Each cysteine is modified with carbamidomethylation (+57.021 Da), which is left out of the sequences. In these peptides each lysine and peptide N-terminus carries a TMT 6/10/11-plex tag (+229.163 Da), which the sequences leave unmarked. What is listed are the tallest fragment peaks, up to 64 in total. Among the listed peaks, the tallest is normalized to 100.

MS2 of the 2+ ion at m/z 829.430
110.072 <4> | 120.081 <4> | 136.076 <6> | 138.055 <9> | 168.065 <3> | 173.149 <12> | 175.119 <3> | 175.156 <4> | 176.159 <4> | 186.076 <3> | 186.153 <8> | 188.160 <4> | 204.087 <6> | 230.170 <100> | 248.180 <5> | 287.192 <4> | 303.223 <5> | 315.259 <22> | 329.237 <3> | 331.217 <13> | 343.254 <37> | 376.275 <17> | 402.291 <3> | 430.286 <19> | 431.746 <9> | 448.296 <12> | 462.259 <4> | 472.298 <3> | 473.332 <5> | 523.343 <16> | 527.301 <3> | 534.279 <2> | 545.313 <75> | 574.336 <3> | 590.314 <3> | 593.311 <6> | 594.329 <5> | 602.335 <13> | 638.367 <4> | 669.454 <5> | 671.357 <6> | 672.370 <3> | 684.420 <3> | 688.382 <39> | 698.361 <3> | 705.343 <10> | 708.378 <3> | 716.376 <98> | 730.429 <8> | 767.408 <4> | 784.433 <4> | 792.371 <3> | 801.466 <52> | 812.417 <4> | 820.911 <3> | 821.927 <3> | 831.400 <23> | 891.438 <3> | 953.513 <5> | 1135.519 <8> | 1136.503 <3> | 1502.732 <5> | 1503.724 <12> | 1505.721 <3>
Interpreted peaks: 120.081 imm(F), 230.170 whole tag, 303.223 a1, 331.217 b1, 376.275 y1, 462.259 b2, 523.343 y2, 590.314 b3, 638.367 y3, 705.343 b4, 767.408 y4, 792.371 b5, 820.911 parent-NH3 2+, 891.438 b6, 953.513 y6, 1135.519 b8
First choice: TMQDSVEDFK
Reliability: high
Lower-ranked matches: n/a
Modified residues: only the fixed ones
Elemental formula: C66[13C]8H118N14[15N]2O24S
Calculated monoisotopic mass: 1656.8435 Da
Matched intensity: 26%
Bond coverage: 9 of 9
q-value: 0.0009
Precursor neutral mass: 1656.845 Da
Residues the ladder does not order: none

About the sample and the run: The sample under study is from Equus caballus. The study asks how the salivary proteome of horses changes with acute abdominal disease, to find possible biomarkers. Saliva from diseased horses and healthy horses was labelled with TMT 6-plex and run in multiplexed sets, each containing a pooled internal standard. Peptides were produced with trypsin as the protease. Analysis was carried out on Q Exactive Plus.